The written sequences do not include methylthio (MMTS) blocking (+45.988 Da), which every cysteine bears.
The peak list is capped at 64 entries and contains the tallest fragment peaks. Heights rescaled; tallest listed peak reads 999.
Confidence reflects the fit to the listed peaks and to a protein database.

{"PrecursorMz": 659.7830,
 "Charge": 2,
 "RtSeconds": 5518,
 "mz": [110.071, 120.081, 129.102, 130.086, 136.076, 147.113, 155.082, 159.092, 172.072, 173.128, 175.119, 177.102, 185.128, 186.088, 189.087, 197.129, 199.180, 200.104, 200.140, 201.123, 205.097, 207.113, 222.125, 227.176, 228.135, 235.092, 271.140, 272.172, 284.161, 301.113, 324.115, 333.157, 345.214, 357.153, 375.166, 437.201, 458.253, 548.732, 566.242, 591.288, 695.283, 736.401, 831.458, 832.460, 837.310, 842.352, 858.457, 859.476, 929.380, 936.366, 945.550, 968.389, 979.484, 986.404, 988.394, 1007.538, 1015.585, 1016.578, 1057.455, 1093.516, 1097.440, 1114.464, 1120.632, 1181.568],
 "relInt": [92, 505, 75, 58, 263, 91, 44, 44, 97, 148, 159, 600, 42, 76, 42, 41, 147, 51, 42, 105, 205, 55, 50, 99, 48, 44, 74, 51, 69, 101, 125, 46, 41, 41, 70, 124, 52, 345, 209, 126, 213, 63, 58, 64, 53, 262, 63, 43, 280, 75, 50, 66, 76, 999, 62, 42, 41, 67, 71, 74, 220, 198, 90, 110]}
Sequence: GFQGSFEELCR (0.99)
Formula: C56H83N15O18S2
Monoisotopic mass: 1317.5482 Da
Cleavages seen: 9 of 10
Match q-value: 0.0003
Source protein: Long-chain-fatty-acid--CoA ligase 1 (Acsl1, P18163)
Position in protein: 617-627
Species: Rattus norvegicus
Measured neutral mass: 1317.551 Da
Matched peaks: 175.119 is y1+, 324.115 is y2+, 437.201 is y3+, 566.242 is y4+, 695.283 is y5+, 842.352 is y6+, 929.380 is y7+, 986.404 is y8+, 1114.464 is y9+, 205.097 is b2+, 333.157 is b3+, 968.389 is y8-H2O+, 1097.440 is y9-NH3+, 548.732 is y9-H2O++, 177.102 is a2+, 186.088 is internal QG, 120.081 is imm(F)

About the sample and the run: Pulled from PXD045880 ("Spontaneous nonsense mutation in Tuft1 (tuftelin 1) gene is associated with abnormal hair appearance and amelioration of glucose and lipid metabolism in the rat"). Source species: Rattus norvegicus. Liver powder solubilised in 1% SDS, reduced with TCEP, alkylated with MMTS, SP4 cleanup, Lys-C/trypsin digestion, C18 desalting; 50 cm C18 nanoLC, 120 min gradient, Orbitrap Exploris 480 DDA with FAIMS (-40/-60 V). Protease used: trypsin. Instrument: Orbitrap Exploris 480 (fragmentation by HCD).